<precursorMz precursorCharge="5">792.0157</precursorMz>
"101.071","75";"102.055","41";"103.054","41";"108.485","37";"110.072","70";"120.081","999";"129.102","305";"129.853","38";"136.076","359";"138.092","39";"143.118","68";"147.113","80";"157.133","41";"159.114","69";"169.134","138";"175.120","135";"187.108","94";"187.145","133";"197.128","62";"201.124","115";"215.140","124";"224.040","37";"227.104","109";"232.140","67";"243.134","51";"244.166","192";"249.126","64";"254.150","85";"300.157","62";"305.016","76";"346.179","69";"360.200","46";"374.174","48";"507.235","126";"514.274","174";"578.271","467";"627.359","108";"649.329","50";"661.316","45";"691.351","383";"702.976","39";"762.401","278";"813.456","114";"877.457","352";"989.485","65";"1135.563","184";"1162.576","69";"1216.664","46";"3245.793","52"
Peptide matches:
  LKYEDIPEFPVSTVEGHAGQLVLGTLEGVSVIAM[Oxidation]QGR 90%
PTMs: oxidation on M34
Formula: C176H283N45O56S
Monoisotopic mass: 3955.0401 Da
Precursor mass error: +0.5 ppm
Bonds covered: 11 of 36
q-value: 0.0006
Source protein: Purine nucleoside phosphorylase 1 (punA, P46354)
Position in protein: 43-79
Order not shown by the fragments: L1-D5, P7-F9, P10-L26, E27-V29, S30-V31
Ion assignments: 101.071 immonium Q, 102.055 immonium E, 110.072 immonium H, 120.081 immonium F, 136.076 immonium Y, 159.114 VS-CO internal, 169.134 PV-CO internal, 175.120 y(1), 187.108 VS internal, 187.145 TL-CO internal, 197.128 PV internal, 201.124 TV internal, 215.140 TL internal, 227.104 PE internal, 232.140 y(2), 243.134 LE internal, 300.157 LEG internal, 346.179 y(6)++, 360.200 y(3), 374.174 PEF internal, 507.235 y(4), 514.274 y(5)-CH4SO, 578.271 y(5), 627.359 y(6)-CH4SO, 649.329 b(5), 691.351 y(6), 762.401 b(6), 813.456 y(8)-CH4SO, 877.457 y(8), 1135.563 b(9), 1162.576 y(11)

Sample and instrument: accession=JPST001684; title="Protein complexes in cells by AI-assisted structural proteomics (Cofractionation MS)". The biological material was derived from Bacillus subtilis subsp. subtilis str. 168. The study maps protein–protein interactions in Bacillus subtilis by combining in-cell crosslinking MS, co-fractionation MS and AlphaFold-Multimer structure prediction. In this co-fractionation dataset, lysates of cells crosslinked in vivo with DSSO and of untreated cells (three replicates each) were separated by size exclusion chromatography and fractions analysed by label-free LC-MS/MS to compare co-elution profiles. Proteolytic enzyme: trypsin. Run on Q Exactive.